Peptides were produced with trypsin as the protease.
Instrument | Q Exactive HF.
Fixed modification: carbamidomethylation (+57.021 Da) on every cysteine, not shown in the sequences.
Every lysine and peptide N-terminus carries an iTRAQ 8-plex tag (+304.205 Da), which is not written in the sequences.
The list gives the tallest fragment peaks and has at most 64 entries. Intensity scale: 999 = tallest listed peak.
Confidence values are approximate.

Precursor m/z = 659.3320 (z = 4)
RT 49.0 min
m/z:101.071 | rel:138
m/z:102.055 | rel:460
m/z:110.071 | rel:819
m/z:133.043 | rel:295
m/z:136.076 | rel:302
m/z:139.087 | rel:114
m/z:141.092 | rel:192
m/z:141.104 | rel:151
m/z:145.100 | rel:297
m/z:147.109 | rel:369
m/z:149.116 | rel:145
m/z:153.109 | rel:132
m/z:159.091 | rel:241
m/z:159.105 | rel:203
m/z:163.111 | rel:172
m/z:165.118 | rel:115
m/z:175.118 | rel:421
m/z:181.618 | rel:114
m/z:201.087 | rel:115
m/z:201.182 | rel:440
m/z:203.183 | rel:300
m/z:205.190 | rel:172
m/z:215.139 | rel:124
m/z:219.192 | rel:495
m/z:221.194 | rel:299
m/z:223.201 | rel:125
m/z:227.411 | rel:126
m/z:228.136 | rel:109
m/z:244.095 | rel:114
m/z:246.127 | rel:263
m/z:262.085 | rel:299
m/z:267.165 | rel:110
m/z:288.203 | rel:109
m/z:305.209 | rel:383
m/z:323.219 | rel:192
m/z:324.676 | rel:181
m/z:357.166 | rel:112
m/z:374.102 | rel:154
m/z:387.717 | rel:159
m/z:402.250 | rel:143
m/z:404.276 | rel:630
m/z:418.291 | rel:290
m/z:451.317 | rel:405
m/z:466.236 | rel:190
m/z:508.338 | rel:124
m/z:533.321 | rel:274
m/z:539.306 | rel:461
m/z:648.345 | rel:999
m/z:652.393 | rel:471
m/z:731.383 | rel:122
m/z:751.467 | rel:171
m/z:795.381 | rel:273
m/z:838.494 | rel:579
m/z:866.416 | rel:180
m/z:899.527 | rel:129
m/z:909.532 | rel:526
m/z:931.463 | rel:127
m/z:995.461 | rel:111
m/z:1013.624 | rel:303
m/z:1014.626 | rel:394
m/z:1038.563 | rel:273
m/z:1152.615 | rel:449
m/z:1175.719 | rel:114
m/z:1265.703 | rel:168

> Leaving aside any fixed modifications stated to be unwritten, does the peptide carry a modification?
The answer is yes: oxidation on M4.

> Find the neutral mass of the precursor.
2633.299 Da, which is the difference m/z − 1.00728 multiplied by 4.

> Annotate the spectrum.
mz,ion
175.118,y1 +R
288.203,y2 +L
402.250,y3 +N
539.306,y4 +H
652.393,y5 +L
751.467,y6 +V
838.494,y7 +S
909.532,y8 +A
1038.563,y9 +E
1152.615,y10 +N
1265.703,y11 +L
404.276,b1 +V
533.321,b2 +E
648.345,b3 +D
795.381,b4 +M[Oxidation]
866.416,b5 +A
995.461,b6 +E
731.383,b4-64
931.463,b6-64
201.087,int AE
215.139,int LT
228.136,int LN
244.095,int NE
262.085,int TC
102.055,imm. E
110.071,imm. H
133.043,imm. C(cam)

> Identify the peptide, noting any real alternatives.
VEDM[Oxidation]AELTCLNEASVLHNLR
Match probability: 0.99
Competing matches: none